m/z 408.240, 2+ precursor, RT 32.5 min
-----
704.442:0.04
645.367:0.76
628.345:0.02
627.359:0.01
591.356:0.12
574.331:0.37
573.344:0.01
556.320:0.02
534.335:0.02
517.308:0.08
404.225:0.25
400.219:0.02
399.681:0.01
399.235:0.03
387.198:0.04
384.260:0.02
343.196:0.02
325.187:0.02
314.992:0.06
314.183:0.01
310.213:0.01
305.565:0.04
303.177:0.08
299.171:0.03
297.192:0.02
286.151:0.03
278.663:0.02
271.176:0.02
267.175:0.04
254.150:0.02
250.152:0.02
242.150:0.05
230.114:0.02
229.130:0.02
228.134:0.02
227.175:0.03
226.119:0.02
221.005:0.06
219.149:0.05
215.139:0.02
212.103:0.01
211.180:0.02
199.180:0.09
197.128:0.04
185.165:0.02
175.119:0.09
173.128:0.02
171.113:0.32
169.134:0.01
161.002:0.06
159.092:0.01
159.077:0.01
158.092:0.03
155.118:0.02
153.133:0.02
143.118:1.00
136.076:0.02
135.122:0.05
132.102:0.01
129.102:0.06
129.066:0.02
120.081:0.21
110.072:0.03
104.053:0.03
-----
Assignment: GIAGLTGAR, probability 99%
Mods: none; Molecular formula: C34H62N12O11; Calculated monoisotopic mass: 814.4661 Da; Matched intensity: 73%; Backbone bonds with an ion: 6 of 8; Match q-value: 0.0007; Precursor neutral mass: 814.465 Da; Specificity: one end was not made by the enzyme; Residues whose order the peaks leave open: G1-I2, G7-A8
Explained peaks: 175.119 = y1 | 303.177 = y3 | 404.225 = y4 | 517.308 = y5 | 574.331 = y6 | 645.367 = y7 | 171.113 = b2 | 242.150 = b3 | 299.171 = b4 | 158.092 = y1-NH3 | 229.130 = y2-NH3 | 286.151 = y3-NH3 | 387.198 = y4-NH3 | 250.152 = y5-H2O++ | 556.320 = y6-H2O | 278.663 = y6-H2O++ | 627.359 = y7-H2O | 628.345 = y7-NH3 | 314.183 = y7-H2O++ | 143.118 = a2 | 271.176 = a4 | 399.235 = precursor-H2O++ | 129.066 = internal-AG | 159.077 = internal-TG | 197.128 = internal-LT-H2O | 212.103 = internal-TGA-H2O | 215.139 = internal-LT | 230.114 = internal-TGA | 343.196 = internal-AGLT

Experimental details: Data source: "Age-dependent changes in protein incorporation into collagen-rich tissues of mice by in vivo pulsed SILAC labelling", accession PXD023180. The sample under study is from Mus musculus. The sample: treatment: pulsed SILAC heavy lysine diet. The proteins had been digested by trypsin. Fragmentation type: HCD.